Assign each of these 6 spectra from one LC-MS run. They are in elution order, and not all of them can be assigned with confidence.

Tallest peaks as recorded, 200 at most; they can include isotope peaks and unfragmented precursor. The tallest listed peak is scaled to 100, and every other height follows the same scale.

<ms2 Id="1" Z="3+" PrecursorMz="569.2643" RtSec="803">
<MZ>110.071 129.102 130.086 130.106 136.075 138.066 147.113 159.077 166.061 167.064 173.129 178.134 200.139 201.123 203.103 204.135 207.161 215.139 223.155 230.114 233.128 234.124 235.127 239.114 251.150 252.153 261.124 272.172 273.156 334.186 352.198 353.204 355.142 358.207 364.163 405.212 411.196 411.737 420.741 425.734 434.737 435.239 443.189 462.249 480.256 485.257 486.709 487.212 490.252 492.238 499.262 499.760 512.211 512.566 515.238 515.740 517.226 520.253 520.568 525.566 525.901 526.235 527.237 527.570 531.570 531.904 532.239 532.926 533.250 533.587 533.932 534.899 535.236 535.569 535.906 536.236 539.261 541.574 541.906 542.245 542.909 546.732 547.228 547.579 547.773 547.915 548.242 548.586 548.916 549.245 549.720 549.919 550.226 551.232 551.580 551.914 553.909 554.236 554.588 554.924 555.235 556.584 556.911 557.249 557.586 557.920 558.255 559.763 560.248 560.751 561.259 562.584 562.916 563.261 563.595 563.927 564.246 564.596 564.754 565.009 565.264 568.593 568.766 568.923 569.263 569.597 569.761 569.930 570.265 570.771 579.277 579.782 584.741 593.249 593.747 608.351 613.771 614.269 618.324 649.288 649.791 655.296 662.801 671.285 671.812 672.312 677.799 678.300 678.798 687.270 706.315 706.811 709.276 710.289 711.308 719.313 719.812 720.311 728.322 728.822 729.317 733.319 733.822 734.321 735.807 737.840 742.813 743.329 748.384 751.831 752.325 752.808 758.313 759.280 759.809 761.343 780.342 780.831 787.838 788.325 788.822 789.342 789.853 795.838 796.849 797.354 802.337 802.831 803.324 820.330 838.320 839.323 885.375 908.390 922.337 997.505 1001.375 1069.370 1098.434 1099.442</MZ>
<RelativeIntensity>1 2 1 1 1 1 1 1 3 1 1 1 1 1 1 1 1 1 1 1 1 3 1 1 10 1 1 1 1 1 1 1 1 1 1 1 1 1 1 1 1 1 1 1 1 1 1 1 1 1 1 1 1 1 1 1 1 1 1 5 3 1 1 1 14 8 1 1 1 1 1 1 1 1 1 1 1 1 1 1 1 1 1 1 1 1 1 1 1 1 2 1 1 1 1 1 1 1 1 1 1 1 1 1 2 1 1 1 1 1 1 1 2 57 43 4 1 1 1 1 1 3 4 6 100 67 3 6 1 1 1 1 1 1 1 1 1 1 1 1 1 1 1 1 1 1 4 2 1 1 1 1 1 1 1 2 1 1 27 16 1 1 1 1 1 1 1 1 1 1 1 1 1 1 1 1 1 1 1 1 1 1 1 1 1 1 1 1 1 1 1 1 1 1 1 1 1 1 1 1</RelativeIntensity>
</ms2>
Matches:
1) IHTGAKPYEC[+57.0215]GQC[+57.0215]GK	90%
Chemical formula: C71H112N22O23S2; Mass error: -0.1 ppm; Intensity explained: 87%; Neutral mass: 1704.771 Da; Order not fixed by the main ion series: G11-Q12
What each peak is: 110.071 -> immonium H; 129.102 -> y(1)-H2O; 130.086 -> y(1)-NH3; 130.106 -> y(1)-H2O M+1; 136.075 -> immonium Y; 147.113 -> y(1); 159.077 -> internal TG; 200.139 -> internal AK; 204.135 -> y(2); 223.155 -> a(2); 230.114 -> internal TGA; 233.128 -> internal PY-CO; 239.114 -> internal HT; 251.150 -> b(2); 252.153 -> b(2) M+1; 261.124 -> internal PY; 334.186 -> b(3)-H2O; 352.198 -> b(3); 353.204 -> b(3) M+1; 355.142 -> y(6)^2; 358.207 -> internal TGAK; 364.163 -> y(3); 425.734 -> b(8)-H2O^2; 434.737 -> b(8)^2; 435.239 -> b(8)^2 M+1; 462.249 -> b(5)-H2O; 480.256 -> b(5); 490.252 -> b(9)-H2O^2; 499.262 -> b(9)^2; 499.760 -> b(9)^2 M+1; 531.570 -> y(14)^3; 531.904 -> y(14)^3 M+1; 532.239 -> y(14)^3 M+2; 549.245 -> y(5); 549.720 -> y(9)^2; 550.226 -> y(9)^2 M+1; 563.261 -> parent-H2O^3; 563.595 -> parent-H2O^3 M+1; 563.927 -> parent-H2O^3 M+2; 569.263 -> parent^3; 569.597 -> parent^3 M+1; 569.930 -> parent^3 M+2; 570.265 -> parent^3 M+3; 579.277 -> b(10)^2; 579.782 -> b(10)^2 M+1; 608.351 -> b(6); 613.771 -> y(10)^2; 614.269 -> y(10)^2 M+1; 649.288 -> y(11)^2; 649.791 -> y(11)^2 M+1; 671.812 -> b(12)^2; 672.312 -> b(12)^2 M+1; 677.799 -> y(12)^2; 678.300 -> y(12)^2 M+1; 678.798 -> y(12)^2 M+2; 709.276 -> y(6); 719.313 -> y(13)-H2O^2; 719.812 -> y(13)-H2O^2 M+1; 720.311 -> y(13)-H2O^2 M+2; 728.322 -> y(13)^2; 728.822 -> y(13)^2 M+1; 729.317 -> y(13)^2 M+2; 751.831 -> b(13)^2; 780.342 -> b(14)^2; 787.838 -> y(14)-H2O^2; 796.849 -> y(14)^2; 797.354 -> y(14)^2 M+1; 838.320 -> y(7); 839.323 -> y(7) M+1; 997.505 -> b(9); 1001.375 -> y(8); 1098.434 -> y(9); 1099.442 -> y(9) M+1

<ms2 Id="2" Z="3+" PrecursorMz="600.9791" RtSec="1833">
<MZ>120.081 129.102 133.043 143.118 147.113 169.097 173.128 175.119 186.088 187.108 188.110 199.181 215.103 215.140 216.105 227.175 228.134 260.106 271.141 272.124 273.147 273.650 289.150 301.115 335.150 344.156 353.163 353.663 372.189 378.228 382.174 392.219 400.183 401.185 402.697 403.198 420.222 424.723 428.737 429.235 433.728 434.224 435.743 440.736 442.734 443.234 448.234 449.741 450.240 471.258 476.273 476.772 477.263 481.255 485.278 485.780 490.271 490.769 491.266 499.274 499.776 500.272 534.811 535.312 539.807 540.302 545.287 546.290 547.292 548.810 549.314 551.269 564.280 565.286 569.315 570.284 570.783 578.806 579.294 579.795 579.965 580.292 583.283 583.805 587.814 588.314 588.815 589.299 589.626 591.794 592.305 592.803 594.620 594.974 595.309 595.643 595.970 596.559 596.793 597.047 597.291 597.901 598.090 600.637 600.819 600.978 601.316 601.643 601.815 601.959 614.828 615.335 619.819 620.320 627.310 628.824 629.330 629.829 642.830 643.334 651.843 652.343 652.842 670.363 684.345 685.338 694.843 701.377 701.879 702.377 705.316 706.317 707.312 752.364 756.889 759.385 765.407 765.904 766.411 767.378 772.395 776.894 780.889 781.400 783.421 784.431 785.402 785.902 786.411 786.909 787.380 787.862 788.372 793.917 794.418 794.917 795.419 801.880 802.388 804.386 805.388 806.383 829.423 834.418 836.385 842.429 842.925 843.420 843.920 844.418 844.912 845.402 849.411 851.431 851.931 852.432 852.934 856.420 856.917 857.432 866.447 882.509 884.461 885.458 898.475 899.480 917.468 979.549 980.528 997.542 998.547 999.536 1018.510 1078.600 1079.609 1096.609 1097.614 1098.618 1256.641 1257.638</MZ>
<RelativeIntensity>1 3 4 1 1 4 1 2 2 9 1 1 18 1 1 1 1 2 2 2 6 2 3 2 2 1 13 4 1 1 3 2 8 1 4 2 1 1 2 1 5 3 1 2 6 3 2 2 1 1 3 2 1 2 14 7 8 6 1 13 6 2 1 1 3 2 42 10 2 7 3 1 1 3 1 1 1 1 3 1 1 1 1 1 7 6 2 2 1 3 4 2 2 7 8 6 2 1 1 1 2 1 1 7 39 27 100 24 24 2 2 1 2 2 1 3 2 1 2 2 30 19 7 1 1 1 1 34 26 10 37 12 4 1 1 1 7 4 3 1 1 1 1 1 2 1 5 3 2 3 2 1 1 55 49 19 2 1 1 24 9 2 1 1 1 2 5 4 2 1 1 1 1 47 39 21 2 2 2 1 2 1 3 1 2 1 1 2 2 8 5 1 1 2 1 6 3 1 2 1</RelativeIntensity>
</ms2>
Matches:
1) VDGQVQRTLVC[+57.0215]PIC[+57.0215]R	99%
Chemical formula: C74H129N25O23S2; Mass error: +1.1 ppm; Intensity explained: 70%; Neutral mass: 1799.915 Da; Order not fixed by the main ion series: none
What each peak is: 133.043 -> immonium C(cam); 175.119 -> y(1); 186.088 -> internal GQ; 187.108 -> a(2); 188.110 -> a(2) M+1; 215.103 -> b(2); 215.140 -> internal TL; 216.105 -> b(2) M+1; 228.134 -> internal QV; 260.106 -> internal VC[+57.0215]; 272.124 -> b(3); 273.147 -> y(4)^2; 273.650 -> y(4)^2 M+1; 301.115 -> internal DGQ; 335.150 -> y(2); 353.163 -> y(5)^2; 353.663 -> y(5)^2 M+1; 372.189 -> a(4); 382.174 -> b(4)-H2O; 400.183 -> b(4); 401.185 -> b(4) M+1; 402.697 -> y(6)^2; 403.198 -> y(6)^2 M+1; 433.728 -> b(8)-H2O^2; 434.224 -> b(8)-NH3^2; 442.734 -> b(8)^2; 443.234 -> b(8)^2 M+1; 448.234 -> y(3); 490.271 -> b(9)-H2O^2; 490.769 -> b(9)-H2O^2 M+1; 491.266 -> b(9)-H2O^2 M+2; 499.274 -> b(9)^2; 499.776 -> b(9)^2 M+1; 539.807 -> b(10)-H2O^2; 540.302 -> b(10)-NH3^2; 545.287 -> y(4); 546.290 -> y(4) M+1; 547.292 -> y(4) M+2; 548.810 -> b(10)^2; 549.314 -> b(10)^2 M+1; 578.806 -> y(9)-H2O^2; 579.294 -> y(9)-NH3^2; 579.795 -> y(9)-NH3^2 M+1; 580.292 -> y(9)-NH3^2 M+2; 587.814 -> y(9)^2; 588.314 -> y(9)^2 M+1; 588.815 -> y(9)^2 M+2; 594.974 -> parent-H2O^3; 595.309 -> parent-H2O^3 M+1; 595.643 -> parent-H2O^3 M+2; 600.978 -> parent^3; 619.819 -> b(11)-H2O^2; 620.320 -> b(11)-H2O^2 M+1; 627.310 -> b(6); 628.824 -> b(11)^2; 629.330 -> b(11)^2 M+1; 629.829 -> b(11)^2 M+2; 643.334 -> y(10)-NH3^2; 651.843 -> y(10)^2; 652.343 -> y(10)^2 M+1; 652.842 -> y(10)^2 M+2; 701.377 -> y(11)^2; 701.879 -> y(11)^2 M+1; 702.377 -> y(11)^2 M+2; 705.316 -> y(5); 706.317 -> y(5) M+1; 756.889 -> y(12)-NH3^2; 765.407 -> y(12)^2; 765.904 -> y(12)^2 M+1; 766.411 -> y(12)^2 M+2; 785.402 -> y(13)-NH3^2; 785.902 -> y(13)-NH3^2 M+1; 786.411 -> y(13)-NH3^2 M+2; 786.909 -> y(13)-NH3^2 M+3; 793.917 -> y(13)^2; 794.418 -> y(13)^2 M+1; 794.917 -> y(13)^2 M+2; 795.419 -> y(13)^2 M+3; 804.386 -> y(6); 805.388 -> y(6) M+1; 842.429 -> y(14)-H2O^2; 842.925 -> y(14)-NH3^2; 843.420 -> y(14)-NH3^2 M+1; 843.920 -> y(14)-NH3^2 M+2; 844.418 -> y(14)-NH3^2 M+3; 851.431 -> y(14)^2; 851.931 -> y(14)^2 M+1; 852.432 -> y(14)^2 M+2; 852.934 -> y(14)^2 M+3; 866.447 -> b(8)-H2O; 884.461 -> b(8); 885.458 -> b(8) M+1; 917.468 -> y(7); 997.542 -> b(9); 998.547 -> b(9) M+1; 1018.510 -> y(8); 1078.600 -> b(10)-H2O; 1079.609 -> b(10)-H2O M+1; 1096.609 -> b(10); 1097.614 -> b(10) M+1; 1098.618 -> b(10) M+2; 1256.641 -> b(11); 1257.638 -> b(11) M+1

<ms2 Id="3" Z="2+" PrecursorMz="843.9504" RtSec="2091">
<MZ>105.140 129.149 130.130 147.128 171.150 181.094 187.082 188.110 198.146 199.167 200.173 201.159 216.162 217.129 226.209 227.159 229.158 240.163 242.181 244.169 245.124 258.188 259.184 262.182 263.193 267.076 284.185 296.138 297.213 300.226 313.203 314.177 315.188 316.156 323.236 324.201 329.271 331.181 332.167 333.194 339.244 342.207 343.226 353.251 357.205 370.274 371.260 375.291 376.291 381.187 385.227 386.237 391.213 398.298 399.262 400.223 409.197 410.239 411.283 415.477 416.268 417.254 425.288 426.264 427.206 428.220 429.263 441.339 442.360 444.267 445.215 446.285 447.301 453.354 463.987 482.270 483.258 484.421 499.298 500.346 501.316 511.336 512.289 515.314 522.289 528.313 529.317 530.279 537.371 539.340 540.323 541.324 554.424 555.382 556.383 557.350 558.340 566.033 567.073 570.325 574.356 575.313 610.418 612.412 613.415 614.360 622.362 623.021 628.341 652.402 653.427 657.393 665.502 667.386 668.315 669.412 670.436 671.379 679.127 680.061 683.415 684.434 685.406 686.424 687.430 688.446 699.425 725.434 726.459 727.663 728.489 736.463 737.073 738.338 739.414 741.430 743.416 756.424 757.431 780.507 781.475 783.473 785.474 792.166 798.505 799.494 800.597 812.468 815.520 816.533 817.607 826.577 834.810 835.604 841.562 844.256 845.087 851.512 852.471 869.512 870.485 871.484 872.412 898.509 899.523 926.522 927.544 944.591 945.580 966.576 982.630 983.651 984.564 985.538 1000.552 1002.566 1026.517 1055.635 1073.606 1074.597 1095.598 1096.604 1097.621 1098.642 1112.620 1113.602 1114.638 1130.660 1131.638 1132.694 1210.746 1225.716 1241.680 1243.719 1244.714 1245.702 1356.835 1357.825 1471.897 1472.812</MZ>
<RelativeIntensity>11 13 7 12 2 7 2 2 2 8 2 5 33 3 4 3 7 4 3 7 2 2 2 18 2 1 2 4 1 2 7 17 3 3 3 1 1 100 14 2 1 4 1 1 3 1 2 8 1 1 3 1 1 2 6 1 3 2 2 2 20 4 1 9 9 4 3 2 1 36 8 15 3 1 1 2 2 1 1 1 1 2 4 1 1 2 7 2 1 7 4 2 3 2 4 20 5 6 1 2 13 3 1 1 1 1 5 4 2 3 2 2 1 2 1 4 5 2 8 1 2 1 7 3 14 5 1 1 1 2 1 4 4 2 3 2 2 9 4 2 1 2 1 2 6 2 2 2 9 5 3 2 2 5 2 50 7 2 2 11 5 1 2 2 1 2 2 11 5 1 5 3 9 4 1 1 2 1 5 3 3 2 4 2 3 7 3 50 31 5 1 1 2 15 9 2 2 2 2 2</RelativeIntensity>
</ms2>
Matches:
1) SQDLIGEEKLQALDK	60%
Neutral mass: 1685.886 Da
What each peak is: 872.412 -> b(8); 926.522 -> y(8)-H2O

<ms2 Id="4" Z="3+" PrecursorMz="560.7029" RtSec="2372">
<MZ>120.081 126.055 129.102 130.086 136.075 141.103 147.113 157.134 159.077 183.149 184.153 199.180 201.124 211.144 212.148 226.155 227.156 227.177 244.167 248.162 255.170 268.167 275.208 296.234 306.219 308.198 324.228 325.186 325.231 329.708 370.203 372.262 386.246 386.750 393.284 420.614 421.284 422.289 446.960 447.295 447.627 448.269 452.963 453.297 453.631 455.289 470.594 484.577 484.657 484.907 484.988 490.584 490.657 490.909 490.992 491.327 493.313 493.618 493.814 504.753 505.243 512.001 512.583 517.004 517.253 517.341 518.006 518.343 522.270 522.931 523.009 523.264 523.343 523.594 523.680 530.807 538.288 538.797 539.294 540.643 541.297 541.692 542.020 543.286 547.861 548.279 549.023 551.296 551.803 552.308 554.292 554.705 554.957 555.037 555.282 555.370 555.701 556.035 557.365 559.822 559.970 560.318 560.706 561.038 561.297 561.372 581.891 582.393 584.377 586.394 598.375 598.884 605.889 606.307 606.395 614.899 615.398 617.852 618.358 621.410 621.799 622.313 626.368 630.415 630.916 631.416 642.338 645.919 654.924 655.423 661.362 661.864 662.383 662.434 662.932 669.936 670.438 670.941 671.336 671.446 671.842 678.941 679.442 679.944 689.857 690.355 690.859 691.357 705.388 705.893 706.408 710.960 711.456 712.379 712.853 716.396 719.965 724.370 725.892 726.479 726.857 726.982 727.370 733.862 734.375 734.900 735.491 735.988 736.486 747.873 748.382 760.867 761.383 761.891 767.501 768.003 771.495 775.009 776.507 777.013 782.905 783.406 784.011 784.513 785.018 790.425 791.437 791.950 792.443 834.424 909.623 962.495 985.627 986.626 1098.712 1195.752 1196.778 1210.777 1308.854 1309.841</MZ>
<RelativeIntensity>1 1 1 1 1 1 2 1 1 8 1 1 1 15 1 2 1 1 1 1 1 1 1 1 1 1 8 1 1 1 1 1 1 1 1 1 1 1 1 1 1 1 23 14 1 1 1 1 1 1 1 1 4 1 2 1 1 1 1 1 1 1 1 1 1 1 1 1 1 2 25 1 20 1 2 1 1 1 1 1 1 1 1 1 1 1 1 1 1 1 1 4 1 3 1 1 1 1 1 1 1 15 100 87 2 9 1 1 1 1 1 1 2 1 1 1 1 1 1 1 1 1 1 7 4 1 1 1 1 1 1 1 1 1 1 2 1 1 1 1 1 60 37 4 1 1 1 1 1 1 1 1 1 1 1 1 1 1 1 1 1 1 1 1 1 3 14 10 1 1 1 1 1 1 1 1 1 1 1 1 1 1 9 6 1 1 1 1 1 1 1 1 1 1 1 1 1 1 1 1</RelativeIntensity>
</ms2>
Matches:
1) IPLPPPRPLITLPKK	90%
Chemical formula: C82H142N20O17; Mass error: +0.4 ppm; Intensity explained: 86%; Neutral mass: 1679.087 Da; Order not fixed by the main ion series: P6-R7, P8-I10
What each peak is: 129.102 -> y(1)-H2O; 130.086 -> y(1)-NH3; 147.113 -> y(1); 183.149 -> a(2); 184.153 -> a(2) M+1; 199.180 -> internal LI-CO; 211.144 -> b(2); 212.148 -> b(2) M+1; 226.155 -> internal PK; 227.156 -> internal PK M+1; 227.177 -> internal LI; 275.208 -> y(2); 296.234 -> a(3); 306.219 -> b(3)-H2O; 308.198 -> internal PLP; 324.228 -> b(3); 325.231 -> b(3) M+1; 372.262 -> y(3); 386.246 -> b(7)^2; 386.750 -> b(7)^2 M+1; 393.284 -> a(4); 421.284 -> b(4); 422.289 -> b(4) M+1; 448.269 -> internal PPPR; 452.963 -> y(12)^3; 453.297 -> y(12)^3 M+1; 453.631 -> y(12)^3 M+2; 490.657 -> y(13)^3; 490.992 -> y(13)^3 M+1; 491.327 -> y(13)^3 M+2; 523.009 -> y(14)^3; 523.343 -> y(14)^3 M+1; 523.680 -> y(14)^3 M+2; 547.861 -> b(10)^2; 554.705 -> parent-H2O^3; 555.037 -> parent-H2O^3 M+1; 555.370 -> parent-H2O^3 M+2; 555.701 -> parent-H2O^3 M+3; 560.706 -> parent^3; 561.038 -> parent^3 M+1; 561.372 -> parent^3 M+2; 581.891 -> y(10)^2; 582.393 -> y(10)^2 M+1; 586.394 -> y(5); 621.410 -> y(11)-H2O^2; 630.415 -> y(11)^2; 630.916 -> y(11)^2 M+1; 631.416 -> y(11)^2 M+2; 645.919 -> b(12)-H2O^2; 654.924 -> b(12)^2; 655.423 -> b(12)^2 M+1; 669.936 -> y(12)-H2O^2; 670.438 -> y(12)-H2O^2 M+1; 670.941 -> y(12)-H2O^2 M+2; 671.446 -> y(12)-H2O^2 M+3; 678.941 -> y(12)^2; 679.442 -> y(12)^2 M+1; 679.944 -> y(12)^2 M+2; 726.479 -> y(13)-H2O^2; 726.982 -> y(13)-H2O^2 M+1; 767.501 -> b(14)^2; 768.003 -> b(14)^2 M+1; 771.495 -> b(7); 775.009 -> y(14)-H2O^2; 784.011 -> y(14)^2; 784.513 -> y(14)^2 M+1; 785.018 -> y(14)^2 M+2; 909.623 -> y(8); 1195.752 -> b(11); 1308.854 -> b(12)

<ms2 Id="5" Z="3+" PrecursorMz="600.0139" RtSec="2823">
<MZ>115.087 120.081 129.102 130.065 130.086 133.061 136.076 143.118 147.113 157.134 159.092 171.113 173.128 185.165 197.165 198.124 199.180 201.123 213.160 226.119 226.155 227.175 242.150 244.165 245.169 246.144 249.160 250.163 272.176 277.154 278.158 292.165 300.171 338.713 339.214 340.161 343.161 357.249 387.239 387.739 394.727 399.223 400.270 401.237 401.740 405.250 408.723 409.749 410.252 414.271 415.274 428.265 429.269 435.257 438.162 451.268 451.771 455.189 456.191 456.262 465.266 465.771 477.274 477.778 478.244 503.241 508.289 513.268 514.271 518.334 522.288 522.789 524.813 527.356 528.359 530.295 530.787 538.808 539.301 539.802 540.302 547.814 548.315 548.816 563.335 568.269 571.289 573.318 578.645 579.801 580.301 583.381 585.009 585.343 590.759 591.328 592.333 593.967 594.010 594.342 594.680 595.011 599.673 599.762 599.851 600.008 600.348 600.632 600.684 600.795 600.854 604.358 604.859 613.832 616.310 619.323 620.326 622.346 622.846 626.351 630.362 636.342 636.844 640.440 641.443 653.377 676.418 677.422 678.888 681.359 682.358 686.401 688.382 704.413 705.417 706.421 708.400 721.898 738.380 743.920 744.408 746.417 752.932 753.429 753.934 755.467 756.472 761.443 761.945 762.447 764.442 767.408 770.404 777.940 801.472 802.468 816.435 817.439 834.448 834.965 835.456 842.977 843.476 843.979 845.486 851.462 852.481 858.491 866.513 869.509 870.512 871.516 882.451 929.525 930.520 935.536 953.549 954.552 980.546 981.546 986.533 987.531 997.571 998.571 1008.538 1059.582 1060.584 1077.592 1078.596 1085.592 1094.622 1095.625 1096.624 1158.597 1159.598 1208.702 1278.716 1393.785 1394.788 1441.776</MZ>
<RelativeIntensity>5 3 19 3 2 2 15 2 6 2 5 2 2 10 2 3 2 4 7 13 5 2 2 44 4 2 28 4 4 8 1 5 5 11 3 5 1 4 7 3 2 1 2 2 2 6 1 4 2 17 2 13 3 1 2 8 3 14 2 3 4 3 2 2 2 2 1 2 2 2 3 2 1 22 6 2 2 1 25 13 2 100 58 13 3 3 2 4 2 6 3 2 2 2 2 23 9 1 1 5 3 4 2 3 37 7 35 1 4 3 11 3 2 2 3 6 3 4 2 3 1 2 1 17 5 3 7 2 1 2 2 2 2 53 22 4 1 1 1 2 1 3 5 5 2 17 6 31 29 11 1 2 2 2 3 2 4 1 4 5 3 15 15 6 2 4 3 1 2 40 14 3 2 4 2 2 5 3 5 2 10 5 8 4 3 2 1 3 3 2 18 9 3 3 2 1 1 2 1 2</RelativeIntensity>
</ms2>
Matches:
1) LYKWIPQNDLLGLPK	99%
Chemical formula: C87H136N20O21; Mass error: +0.5 ppm; Intensity explained: 75%; Neutral mass: 1797.020 Da; Order not fixed by the main ion series: none
What each peak is: 129.102 -> y(1)-H2O; 130.086 -> y(1)-NH3; 136.076 -> immonium Y; 143.118 -> internal LG-CO; 147.113 -> y(1); 159.092 -> immonium W; 171.113 -> internal LG; 198.124 -> internal PQ-CO; 199.180 -> internal LL-CO; 226.119 -> internal PQ; 226.155 -> y(2)-H2O; 227.175 -> internal LL; 244.165 -> y(2); 245.169 -> y(2) M+1; 249.160 -> a(2); 250.163 -> a(2) M+1; 272.176 -> internal WI-CO; 277.154 -> b(2); 278.158 -> b(2) M+1; 292.165 -> internal YK; 300.171 -> internal WI; 340.161 -> internal PQN; 343.161 -> internal NDL; 357.249 -> y(3); 387.239 -> b(3)-H2O; 399.223 -> internal DLLG; 401.237 -> b(6)^2; 401.740 -> b(6)^2 M+1; 405.250 -> b(3); 414.271 -> y(4); 415.274 -> y(4) M+1; 428.265 -> internal KWI; 429.269 -> internal KWI M+1; 435.257 -> y(8)^2; 455.189 -> internal PQND; 456.191 -> internal PQND M+1; 456.262 -> b(7)-H2O^2; 465.266 -> b(7)^2; 465.771 -> b(7)^2 M+1; 478.244 -> internal YKW; 522.288 -> b(8)^2; 522.789 -> b(8)^2 M+1; 527.356 -> y(5); 528.359 -> y(5) M+1; 538.808 -> y(10)-H2O^2; 539.301 -> y(10)-NH3^2; 539.802 -> y(10)-NH3^2 M+1; 540.302 -> y(10)-NH3^2 M+2; 547.814 -> y(10)^2; 548.315 -> y(10)^2 M+1; 548.816 -> y(10)^2 M+2; 563.335 -> a(4); 568.269 -> internal PQNDL; 571.289 -> b(9)-NH3^2; 573.318 -> b(4)-H2O; 579.801 -> b(9)^2; 580.301 -> b(9)^2 M+1; 591.328 -> b(4); 592.333 -> b(4) M+1; 594.010 -> parent-H2O^3; 594.342 -> parent-NH3^3; 594.680 -> parent-NH3^3 M+1; 595.011 -> parent-NH3^3 M+2; 604.358 -> y(11)^2; 604.859 -> y(11)^2 M+1; 636.342 -> b(10)^2; 636.844 -> b(10)^2 M+1; 640.440 -> y(6); 641.443 -> y(6) M+1; 676.418 -> a(5); 677.422 -> a(5) M+1; 681.359 -> internal PQNDLL; 686.401 -> b(5)-H2O; 704.413 -> b(5); 705.417 -> b(5) M+1; 706.421 -> b(5) M+2; 752.932 -> y(13)-NH3^2; 753.429 -> y(13)-NH3^2 M+1; 753.934 -> y(13)-NH3^2 M+2; 755.467 -> y(7); 756.472 -> y(7) M+1; 761.443 -> y(13)^2; 761.945 -> y(13)^2 M+1; 762.447 -> y(13)^2 M+2; 777.940 -> b(13)^2; 801.472 -> b(6); 802.468 -> b(6) M+1; 842.977 -> y(14)^2; 843.476 -> y(14)^2 M+1; 843.979 -> y(14)^2 M+2; 852.481 -> y(8)-NH3; 869.509 -> y(8); 870.512 -> y(8) M+1; 871.516 -> y(8) M+2; 929.525 -> b(7); 980.546 -> y(9)-NH3; 981.546 -> y(9)-NH3 M+1; 997.571 -> y(9); 998.571 -> y(9) M+1; 1077.592 -> y(10)-NH3; 1078.596 -> y(10)-NH3 M+1; 1094.622 -> y(10); 1095.625 -> y(10) M+1; 1096.624 -> y(10) M+2; 1158.597 -> b(9); 1159.598 -> b(9) M+1; 1393.785 -> y(12); 1394.788 -> y(12) M+1; 1441.776 -> b(12)

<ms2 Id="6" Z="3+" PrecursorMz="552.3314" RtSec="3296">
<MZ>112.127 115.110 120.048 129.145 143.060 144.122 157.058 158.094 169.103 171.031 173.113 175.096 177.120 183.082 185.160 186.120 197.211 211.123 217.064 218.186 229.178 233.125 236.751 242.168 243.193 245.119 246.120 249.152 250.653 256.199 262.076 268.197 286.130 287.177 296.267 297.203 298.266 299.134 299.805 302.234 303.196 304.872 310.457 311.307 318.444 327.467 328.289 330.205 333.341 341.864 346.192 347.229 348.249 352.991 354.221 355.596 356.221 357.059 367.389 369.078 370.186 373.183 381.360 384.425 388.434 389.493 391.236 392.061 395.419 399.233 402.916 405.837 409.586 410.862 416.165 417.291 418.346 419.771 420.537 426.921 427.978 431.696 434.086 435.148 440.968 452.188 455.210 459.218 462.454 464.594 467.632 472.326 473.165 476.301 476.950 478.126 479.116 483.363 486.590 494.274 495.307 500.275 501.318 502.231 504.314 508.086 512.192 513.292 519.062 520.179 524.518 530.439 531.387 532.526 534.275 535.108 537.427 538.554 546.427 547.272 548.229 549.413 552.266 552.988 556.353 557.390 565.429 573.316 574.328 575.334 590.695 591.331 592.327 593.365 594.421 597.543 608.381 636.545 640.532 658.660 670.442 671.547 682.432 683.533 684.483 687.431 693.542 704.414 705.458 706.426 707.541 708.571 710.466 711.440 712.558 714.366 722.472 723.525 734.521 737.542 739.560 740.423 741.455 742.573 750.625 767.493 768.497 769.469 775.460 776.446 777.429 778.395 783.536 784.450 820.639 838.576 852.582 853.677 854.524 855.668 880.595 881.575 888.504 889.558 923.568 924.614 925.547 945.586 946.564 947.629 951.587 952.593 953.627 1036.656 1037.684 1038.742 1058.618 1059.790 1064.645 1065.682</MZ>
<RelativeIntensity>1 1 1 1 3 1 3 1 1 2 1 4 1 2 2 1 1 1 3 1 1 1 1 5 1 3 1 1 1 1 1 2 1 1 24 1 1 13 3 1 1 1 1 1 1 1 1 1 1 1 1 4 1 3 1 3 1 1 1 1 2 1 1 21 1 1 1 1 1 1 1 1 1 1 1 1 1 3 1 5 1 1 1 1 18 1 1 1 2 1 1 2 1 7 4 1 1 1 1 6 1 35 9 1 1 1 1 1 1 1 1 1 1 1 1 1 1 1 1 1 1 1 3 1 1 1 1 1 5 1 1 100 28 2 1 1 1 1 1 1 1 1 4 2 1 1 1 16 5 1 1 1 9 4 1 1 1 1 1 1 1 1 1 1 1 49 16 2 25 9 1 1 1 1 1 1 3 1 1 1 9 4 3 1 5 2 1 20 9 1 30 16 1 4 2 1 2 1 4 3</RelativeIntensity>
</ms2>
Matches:
1) RVPFPIGIAIPFTAR	90%
Chemical formula: C80H127N21O17; Mass error: +0.3 ppm; Intensity explained: 31%; Neutral mass: 1653.972 Da; Order not fixed by the main ion series: R1-P3, I6-I8, F12-R15
What each peak is: 158.094 -> y(1)-NH3; 177.120 -> b(3)^2; 250.653 -> b(4)^2; 476.301 -> b(9)^2; 494.274 -> y(4); 573.316 -> y(5)-H2O; 591.331 -> y(5); 704.414 -> y(6); 775.460 -> y(7); 951.587 -> b(9); 952.593 -> b(9) M+1; 1058.618 -> y(10); 1064.645 -> b(10)

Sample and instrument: The sample: run type: standard. Fragmentation was carried out by HCD. The peptides are synthetic standards.